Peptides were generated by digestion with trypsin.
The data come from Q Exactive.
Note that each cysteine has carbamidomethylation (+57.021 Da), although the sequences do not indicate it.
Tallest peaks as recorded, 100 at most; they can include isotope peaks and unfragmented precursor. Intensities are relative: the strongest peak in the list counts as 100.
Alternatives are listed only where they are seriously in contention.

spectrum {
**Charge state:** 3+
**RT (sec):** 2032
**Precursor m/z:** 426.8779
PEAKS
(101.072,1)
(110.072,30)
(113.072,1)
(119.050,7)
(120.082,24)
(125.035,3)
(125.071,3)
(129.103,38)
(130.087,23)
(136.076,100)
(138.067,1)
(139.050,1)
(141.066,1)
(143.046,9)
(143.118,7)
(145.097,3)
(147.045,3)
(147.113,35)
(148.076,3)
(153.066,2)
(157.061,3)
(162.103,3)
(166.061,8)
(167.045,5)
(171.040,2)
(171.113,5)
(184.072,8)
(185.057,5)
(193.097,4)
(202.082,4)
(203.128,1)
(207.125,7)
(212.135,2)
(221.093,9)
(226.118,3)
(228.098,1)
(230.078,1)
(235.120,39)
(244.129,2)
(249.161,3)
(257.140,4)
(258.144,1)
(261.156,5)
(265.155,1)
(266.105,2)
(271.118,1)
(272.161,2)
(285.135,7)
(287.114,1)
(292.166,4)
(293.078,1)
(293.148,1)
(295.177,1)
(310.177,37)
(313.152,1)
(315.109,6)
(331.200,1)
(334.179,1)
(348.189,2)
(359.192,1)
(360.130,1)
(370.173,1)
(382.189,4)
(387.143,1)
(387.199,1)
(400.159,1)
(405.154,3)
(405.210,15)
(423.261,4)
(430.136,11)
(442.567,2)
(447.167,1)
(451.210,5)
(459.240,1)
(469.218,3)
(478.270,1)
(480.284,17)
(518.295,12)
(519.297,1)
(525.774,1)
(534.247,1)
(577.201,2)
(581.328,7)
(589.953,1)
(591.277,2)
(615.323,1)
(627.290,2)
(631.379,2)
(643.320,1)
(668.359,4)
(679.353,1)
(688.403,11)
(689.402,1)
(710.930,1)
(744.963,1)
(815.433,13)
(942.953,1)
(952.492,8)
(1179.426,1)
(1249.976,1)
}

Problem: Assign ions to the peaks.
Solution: 147.11 (y1); 310.18 (y2); 423.26 (y3); 212.14 (y3 2+); 480.28 (y4); 581.33 (y5); 668.36 (y6); 815.43 (y7); 952.49 (y8); 230.08 (b2); 129.10 (y1-H2O); 130.09 (y1-NH3); 292.17 (y2-H2O); 293.15 (y2-NH3); 447.17 (b4-NH3); 202.08 (a2); 143.12 (GL-CO internal); 171.11 (GL internal); 207.13 (PH-CO internal); 235.12 (PH internal); 257.14 (HF-CO internal); 272.16 (TGL internal); 285.14 (HF internal); 359.19 (STGL internal); 382.19 (PHF internal); 469.22 (PHFS internal); 627.29 (PHFSTG internal); 110.07 (imm H); 120.08 (imm F); 136.08 (imm Y); 258.14 (HF-CO internal 13C)

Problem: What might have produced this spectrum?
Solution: NDPHFSTGLYK (high, 99%)
Likely interfering peptide: YGLLGSNK (2+), giving 221.09 (b2); 261.16 (y2); 334.18 (b3); 348.19 (y3); 405.21 (y4); 518.30 (y5); 631.38 (y6); 688.40 (y7)